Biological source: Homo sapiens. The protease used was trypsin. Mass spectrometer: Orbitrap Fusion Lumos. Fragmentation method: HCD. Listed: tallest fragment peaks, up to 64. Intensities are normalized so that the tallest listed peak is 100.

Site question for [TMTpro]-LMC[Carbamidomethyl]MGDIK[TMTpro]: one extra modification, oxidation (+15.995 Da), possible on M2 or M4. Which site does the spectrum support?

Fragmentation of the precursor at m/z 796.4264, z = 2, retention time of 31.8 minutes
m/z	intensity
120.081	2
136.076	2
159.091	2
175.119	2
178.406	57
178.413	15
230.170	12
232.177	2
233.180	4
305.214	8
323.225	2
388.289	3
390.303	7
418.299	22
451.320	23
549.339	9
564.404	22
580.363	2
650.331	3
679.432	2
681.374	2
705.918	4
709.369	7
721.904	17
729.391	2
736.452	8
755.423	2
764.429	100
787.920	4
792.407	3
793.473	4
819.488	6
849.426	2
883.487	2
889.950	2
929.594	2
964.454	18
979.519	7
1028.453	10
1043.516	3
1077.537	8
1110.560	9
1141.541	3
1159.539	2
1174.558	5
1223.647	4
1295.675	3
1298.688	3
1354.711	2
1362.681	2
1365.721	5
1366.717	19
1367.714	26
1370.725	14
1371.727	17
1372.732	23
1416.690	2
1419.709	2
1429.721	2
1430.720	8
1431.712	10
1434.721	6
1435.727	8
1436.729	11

For b2 at 549.339, b3 at 709.369 and y6 at 1043.516, M4 gives a match and placement on M2 gives none. M4 is the modified position, so the peptide reads [TMTpro]-LMC[Carbamidomethyl]M[Oxidation]GDIK[TMTpro].

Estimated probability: 99%
Peaks accounted for: 451.320 y1; 564.404 y2; 679.432 y3; 736.452 y4; 883.487 y5; 1043.516 y6; 1174.558 y7; 418.299 b1; 549.339 b2; 709.369 b3; 1028.453 b6; 1141.541 b7; 819.488 y5-CH4SO; 979.519 y6-CH4SO; 1110.560 y7-CH4SO; 792.407 b4-CH4SO; 849.426 b5-CH4SO; 964.454 b6-CH4SO; 1077.537 b7-CH4SO; 390.303 a1; 681.374 a3; 764.429 precursor-CH4SO²⁺; 787.920 precursor-NH3²⁺; 305.214 cleaved tag